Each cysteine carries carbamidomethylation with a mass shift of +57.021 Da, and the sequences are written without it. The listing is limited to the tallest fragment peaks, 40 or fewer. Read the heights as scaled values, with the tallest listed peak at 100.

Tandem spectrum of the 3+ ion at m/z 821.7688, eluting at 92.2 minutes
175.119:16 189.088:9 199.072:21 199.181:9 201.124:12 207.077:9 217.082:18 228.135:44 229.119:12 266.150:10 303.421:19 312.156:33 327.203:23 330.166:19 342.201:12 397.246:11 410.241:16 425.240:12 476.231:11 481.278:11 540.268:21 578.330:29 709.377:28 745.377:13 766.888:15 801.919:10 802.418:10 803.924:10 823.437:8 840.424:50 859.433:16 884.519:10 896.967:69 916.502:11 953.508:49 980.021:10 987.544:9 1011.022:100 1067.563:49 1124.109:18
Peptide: ESLLDILFDFDRDVLRPDALT (almost certain)
Calculated mass: 2462.2693 Da
Error: +6.2 ppm
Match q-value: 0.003
Protein's organism: Candidatus Nitrospira
Peptide ends: one end was not made by the enzyme
Assigned peaks: a2 = 189.088 | b2-H2O = 199.072 | int(SL) = 201.124 | b2 = 217.082 | int(LD) = 229.119 | b3-H2O = 312.156 | b3 = 330.166 | int(LLD) = 342.201 | b4-H2O = 425.240 | b5-H2O = 540.268 | y10(2+) = 578.330 | y12(2+) = 709.377 | y13(2+) = 766.888 | y14(2+) = 840.424 | y8 = 884.519 | y15(2+) = 896.967 | y16(2+) = 953.508 | y17(2+) = 1011.022 | y18(2+) = 1067.563 | y19(2+) = 1124.109

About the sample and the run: This sample is of Candidatus Nitrospira inopinata origin. The proteins had been digested by trypsin. Measured on Q Exactive HF (HCD).